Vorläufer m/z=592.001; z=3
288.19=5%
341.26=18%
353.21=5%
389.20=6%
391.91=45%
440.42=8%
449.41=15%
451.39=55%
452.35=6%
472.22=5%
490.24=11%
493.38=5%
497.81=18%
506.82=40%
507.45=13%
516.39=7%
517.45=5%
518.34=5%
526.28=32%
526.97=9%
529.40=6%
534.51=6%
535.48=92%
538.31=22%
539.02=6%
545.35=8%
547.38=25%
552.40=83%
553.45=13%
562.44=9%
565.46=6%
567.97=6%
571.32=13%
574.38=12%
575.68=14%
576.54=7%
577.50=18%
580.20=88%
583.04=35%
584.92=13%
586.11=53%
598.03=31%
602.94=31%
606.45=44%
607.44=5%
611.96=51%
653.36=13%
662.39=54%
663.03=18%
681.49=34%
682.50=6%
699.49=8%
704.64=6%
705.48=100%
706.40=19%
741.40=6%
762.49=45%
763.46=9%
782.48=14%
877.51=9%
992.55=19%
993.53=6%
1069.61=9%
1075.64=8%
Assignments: 451.39 is y1 +K[+304.2071] | 552.40 is y2 +T | 653.36 is y3 +T | 449.41 is y5^2+ +FP | 506.82 is y6^2+ +D | 1069.61 is y7 +G | 535.48 is y7^2+ | 547.38 is b2 +[+304.2071]-LQ[+0.9840] | 705.48 is b4 +AS | 762.49 is b5 +G | 877.51 is b6 +D | 611.96 is b9^2+ +FPT | 662.39 is b10^2+ +T | 440.42 is y5-H2O^2+ | 497.81 is y6-H2O^2+ | 529.40 is b2-H2O | 602.94 is b9-H2O^2+ | 586.11 is precursor-H2O^3+ | 452.35 is y1 iso1 | 553.45 is y2 iso1 | 706.40 is b4 iso1 | 763.46 is b5 iso1
Proposed peptide: [+304.2071]-LQ[+0.9840]ASGDFPTTK[+304.2071] (prob. 95%)
Modifications: a TMTpro tag on the N-terminus, deamidation on Q2 and a TMTpro tag on K11
Formula: C67[13C]14H130N14[15N]4O25
From protein: Protein lin-7 homolog (veli, Q8IMT8)
Neutral mass: 1772.981 Da

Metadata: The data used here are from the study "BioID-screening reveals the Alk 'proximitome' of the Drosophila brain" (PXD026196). The biological material was derived from Drosophila melanogaster. The study maps proteins in proximity to the receptor tyrosine kinase Alk in the Drosophila larval brain by in vivo proximity labelling with BirA*, TurboID and miniTurbo fused to endogenous Alk via CRISPR/Cas9 knock-in. Biotinylated proteins were enriched on streptavidin and quantified by multiplexed TMTpro LC-MS/MS against control brains. Experimental condition: material: larval brain; extract: streptavidin pull-down of biotinylated proteins. Digestion protease: trypsin. MS/MS on Orbitrap Fusion Lumos, fragmentation by CID. Expect fragment mass errors of up to 0.5 m/z.